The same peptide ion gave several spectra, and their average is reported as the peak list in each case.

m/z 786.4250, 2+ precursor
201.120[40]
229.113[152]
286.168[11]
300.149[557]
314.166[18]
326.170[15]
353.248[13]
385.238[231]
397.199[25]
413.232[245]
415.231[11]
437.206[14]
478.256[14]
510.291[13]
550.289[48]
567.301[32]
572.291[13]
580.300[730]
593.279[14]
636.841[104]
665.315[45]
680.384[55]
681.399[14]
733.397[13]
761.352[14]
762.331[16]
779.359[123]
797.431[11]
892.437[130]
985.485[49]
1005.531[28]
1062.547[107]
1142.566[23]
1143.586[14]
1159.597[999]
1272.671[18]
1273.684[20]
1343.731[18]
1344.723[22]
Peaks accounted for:
| m/z | ion |
|---|---|
| 437.21 | y3 |
| 550.29 | y4 |
| 665.32 | y5 |
| 779.36 | y6 |
| 892.44 | y7 |
| 1005.53 | y8 |
| 1062.55 | y9 |
| 1159.60 | y10 |
| 580.30 | y10++ |
| 1272.67 | y11 |
| 636.84 | y11++ |
| 1343.73 | y12 |
| 229.11 | b2 |
| 300.15 | b3 |
| 413.23 | b4 |
| 510.29 | b5 |
| 567.30 | b6 |
| 680.38 | b7 |
| 761.35 | y6-H2O |
| 762.33 | y6-NH3 |
| 1142.57 | y10-NH3 |
| 201.12 | a2 |
| 385.24 | a4 |
| 314.17 | internal EAI |
| 1143.59 | y10-NH3 isotope |
| 1273.68 | y11 isotope |
| 1344.72 | y12 isotope |
Candidate peptides:
#1 VEAIPGLLNDLFDR 0.99
PTMs: none
Elemental formula: C71H114N18O22
Cleavages seen: 10 of 13

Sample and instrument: Species of origin: Zea mays. Peptides were fragmented with CID.